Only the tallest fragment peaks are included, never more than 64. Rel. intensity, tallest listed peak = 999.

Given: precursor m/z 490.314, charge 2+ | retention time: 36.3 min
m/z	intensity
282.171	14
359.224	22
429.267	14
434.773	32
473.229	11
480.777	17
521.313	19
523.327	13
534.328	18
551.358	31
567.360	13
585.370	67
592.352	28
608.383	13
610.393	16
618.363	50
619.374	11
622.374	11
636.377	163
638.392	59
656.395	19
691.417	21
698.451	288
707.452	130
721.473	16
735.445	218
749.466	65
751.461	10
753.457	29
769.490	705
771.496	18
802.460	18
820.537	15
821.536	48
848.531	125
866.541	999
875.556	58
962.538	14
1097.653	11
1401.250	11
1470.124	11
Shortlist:
* LPALRPTVL [high]
Elemental formula: C46H82N12O11
Calculated mass: 978.6226 Da
Protein match: Carbohydrate-responsive element-binding protein (MLXIPL, Q9NP71)
Position in protein: 808-816
Organism: Homo sapiens
Order taken from the database: P6-T7
Annotated peaks:
429.267: y_4+
534.328: b_5-NH3+
551.358: b_5+
567.360: y_5-H2O+
585.370: y_5+
636.377: PALRPT internal
698.451: y_6+
721.473: a_7+
749.466: b_7+
769.490: y_7+
820.537: a_8+
848.531: b_8+
866.541: y_8+

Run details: Species of origin: Homo sapiens. Sample conditions: material: pleural effusion cells; clinical group: epithelioid malignant pleural mesothelioma; extract: HLA class I peptides (W6/32 immunoprecipitation). The analysis was done without digesting the sample with a protease. Which instrument? Bruker Daltonics timsTOF series.